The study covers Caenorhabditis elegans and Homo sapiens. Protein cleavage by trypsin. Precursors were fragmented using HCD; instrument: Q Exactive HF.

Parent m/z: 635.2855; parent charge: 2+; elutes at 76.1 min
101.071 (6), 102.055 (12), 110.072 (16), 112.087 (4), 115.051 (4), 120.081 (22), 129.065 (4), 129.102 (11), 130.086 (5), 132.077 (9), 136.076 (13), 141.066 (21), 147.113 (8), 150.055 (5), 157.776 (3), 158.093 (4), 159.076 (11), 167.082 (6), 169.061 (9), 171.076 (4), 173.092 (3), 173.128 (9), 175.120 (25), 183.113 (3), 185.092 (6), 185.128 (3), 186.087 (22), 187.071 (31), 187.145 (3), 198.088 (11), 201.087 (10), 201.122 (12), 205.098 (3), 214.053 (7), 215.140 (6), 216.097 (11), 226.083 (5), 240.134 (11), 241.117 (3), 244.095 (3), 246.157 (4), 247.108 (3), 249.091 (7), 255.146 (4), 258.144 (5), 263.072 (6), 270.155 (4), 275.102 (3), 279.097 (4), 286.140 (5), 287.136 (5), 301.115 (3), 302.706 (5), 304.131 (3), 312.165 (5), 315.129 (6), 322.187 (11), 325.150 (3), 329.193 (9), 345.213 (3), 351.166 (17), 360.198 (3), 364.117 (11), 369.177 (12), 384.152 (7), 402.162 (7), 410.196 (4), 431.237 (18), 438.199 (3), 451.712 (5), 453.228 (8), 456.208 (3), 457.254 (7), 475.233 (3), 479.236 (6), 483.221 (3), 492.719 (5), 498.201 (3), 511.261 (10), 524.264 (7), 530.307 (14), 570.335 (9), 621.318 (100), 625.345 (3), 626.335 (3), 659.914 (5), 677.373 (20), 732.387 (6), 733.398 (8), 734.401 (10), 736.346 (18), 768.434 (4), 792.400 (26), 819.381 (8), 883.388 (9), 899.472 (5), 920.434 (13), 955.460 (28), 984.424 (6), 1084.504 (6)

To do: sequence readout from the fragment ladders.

The neutral mass is 1268.556 Da for the 2+ precursor at m/z 635.2855.

y ions, from the C-terminus, starting at water plus a proton (19.018):
y1 175.120: +156.102 = R
y2 322.187: +147.067 = F
y3 453.228: +131.041 = M
y4 524.264: +71.036 = A
y5 621.318: +97.054 = P
y6 736.346: +115.028 = D
y7 883.388: +147.042 = M(+15.99)
y8 984.424: +101.036 = T
Going from the last y ion to the whole peptide (MH+): 285.14 = possibly E + R, or V + W

b series, reading in from the N-terminus, initial value a proton (1.007):
b? 187.071: +186.064 = possibly W, or A + D, or E + G
b? 286.140: +99.069 = V

Partial sequence: <gap 186.064>VTM[Oxidation]DPAMFR.

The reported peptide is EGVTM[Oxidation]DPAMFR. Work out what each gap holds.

EG accounts for the 186.064 gap (calc. 186.064).
Whole peptide: calculated 1268.553 Da, measured 1268.556.

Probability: 0.99
Ions assigned: 175.120 [y1]; 322.187 [y2]; 453.228 [y3]; 524.264 [y4]; 621.318 [y5]; 736.346 [y6]; 883.388 [y7]; 984.424 [y8]; 492.719 [y8++]; 187.071 [b2]; 286.140 [b3]; 158.093 [y1-NH3]; 819.381 [y7-CH4SO]; 920.434 [y8-CH4SO]; 169.061 [b2-H2O]; 369.177 [b4-H2O]; 102.055 [a1]; 159.076 [a2]; 258.144 [a3]; 364.117 [internal TM[Oxidation]D]; 112.087 [immonium R-NH3]; 120.081 [immonium F]